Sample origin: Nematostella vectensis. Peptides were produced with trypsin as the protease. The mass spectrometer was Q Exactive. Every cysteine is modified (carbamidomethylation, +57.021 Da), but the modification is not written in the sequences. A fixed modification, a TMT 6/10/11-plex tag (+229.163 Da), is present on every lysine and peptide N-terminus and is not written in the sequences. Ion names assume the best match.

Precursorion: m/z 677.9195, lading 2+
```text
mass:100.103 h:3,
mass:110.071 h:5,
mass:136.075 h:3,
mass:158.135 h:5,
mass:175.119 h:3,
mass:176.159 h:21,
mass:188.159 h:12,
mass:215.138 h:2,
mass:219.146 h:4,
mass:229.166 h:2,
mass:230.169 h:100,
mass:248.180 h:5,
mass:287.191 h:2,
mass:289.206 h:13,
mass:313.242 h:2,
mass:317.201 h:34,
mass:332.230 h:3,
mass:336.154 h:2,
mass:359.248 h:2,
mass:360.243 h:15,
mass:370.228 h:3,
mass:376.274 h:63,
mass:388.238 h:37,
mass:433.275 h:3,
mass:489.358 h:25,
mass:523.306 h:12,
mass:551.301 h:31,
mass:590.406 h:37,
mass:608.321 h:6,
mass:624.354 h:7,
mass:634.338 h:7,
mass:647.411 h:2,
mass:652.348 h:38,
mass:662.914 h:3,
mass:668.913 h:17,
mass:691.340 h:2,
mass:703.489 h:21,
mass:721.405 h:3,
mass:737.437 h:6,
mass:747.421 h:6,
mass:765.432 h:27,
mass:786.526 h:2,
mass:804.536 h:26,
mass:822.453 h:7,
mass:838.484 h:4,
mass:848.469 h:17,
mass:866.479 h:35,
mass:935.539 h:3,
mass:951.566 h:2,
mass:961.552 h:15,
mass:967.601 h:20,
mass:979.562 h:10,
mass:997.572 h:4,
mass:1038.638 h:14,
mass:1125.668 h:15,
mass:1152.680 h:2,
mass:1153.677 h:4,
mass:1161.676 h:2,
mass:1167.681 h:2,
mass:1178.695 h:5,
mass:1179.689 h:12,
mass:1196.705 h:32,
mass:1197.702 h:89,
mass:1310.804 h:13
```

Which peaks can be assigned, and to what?
136.075 immonium Y; 215.138 internal TL; 230.169 tag ion; 289.206 a1+; 317.201 b1+; 336.154 internal AYT; 359.248 y1-NH3+; 360.243 a2+; 370.228 b2-H2O+; 376.274 y1+; 388.238 b2+; 489.358 y2+; 523.306 a3+; 551.301 b3+; 590.406 y3+; 624.354 a4+; 634.338 b4-H2O+; 652.348 b4+; 668.913 precursor-H2O++; 703.489 y4+; 737.437 a5+; 747.421 b5-H2O+; 765.432 b5+; 786.526 y5-H2O+; 804.536 y5+; 838.484 a6+; 848.469 b6-H2O+; 866.479 b6+; 951.566 a7+; 961.552 b7-H2O+; 967.601 y6+; 979.562 b7+; 1038.638 y7+

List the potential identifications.
#1 SAYTLTIK [confident, 99%]

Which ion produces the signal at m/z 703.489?
Ion: y4+. m/z: 703.489. Corresponds to the last 4 residues (LTIK), charge 1+.

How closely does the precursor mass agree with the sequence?
-2.1 ppm, based on a calculated m/z of 677.9210.

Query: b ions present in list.
b1, b2, b3, b4, b5, b6 and b7.